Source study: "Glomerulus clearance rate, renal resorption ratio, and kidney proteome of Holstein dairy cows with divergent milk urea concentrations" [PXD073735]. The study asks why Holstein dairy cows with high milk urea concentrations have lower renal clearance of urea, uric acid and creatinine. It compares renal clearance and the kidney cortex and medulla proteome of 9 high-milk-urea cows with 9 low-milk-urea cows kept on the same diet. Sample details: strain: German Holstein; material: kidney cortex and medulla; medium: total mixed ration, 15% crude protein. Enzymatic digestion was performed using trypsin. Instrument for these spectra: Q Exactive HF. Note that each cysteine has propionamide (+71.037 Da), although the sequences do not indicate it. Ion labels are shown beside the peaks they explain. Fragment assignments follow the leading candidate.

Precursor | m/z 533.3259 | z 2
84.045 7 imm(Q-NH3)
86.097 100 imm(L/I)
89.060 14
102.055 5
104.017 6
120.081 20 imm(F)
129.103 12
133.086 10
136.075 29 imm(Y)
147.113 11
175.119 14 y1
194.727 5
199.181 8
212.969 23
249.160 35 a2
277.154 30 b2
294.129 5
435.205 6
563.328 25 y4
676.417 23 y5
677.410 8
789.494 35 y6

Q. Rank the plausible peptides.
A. IYILFLQR (99%)

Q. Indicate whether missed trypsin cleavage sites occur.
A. No.

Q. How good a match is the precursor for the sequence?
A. Calc. m/z 533.3264, error -0.9 ppm.

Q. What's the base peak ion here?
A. m/z 86.097 = imm(L/I); the immonium ion of leucine or isoleucine.

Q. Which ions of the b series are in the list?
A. b2.